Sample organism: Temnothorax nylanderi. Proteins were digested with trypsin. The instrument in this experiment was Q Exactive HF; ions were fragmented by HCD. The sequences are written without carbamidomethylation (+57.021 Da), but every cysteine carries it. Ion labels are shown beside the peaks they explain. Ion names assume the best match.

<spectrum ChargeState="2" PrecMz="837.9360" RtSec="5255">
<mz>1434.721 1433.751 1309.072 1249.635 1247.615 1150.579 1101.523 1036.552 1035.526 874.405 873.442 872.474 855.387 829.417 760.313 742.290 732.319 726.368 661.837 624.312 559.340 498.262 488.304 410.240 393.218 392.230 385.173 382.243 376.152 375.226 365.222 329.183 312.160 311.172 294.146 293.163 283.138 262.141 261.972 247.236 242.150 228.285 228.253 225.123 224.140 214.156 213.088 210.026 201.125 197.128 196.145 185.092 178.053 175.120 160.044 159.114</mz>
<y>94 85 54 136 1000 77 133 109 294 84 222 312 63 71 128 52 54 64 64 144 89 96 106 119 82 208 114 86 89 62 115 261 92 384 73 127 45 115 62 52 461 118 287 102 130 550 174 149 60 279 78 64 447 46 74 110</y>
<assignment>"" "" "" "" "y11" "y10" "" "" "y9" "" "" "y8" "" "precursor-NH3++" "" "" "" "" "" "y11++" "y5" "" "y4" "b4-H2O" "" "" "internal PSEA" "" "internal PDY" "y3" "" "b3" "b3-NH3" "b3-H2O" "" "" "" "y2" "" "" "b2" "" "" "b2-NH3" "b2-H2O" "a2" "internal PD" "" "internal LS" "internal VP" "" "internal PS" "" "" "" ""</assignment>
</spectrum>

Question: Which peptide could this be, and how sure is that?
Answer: QLSVPDYPSEAILDK
Conf.: firm

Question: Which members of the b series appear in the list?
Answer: b2 and b3.

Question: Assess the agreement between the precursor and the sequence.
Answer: The calculated m/z is 837.9329, so the error is +3.7 ppm.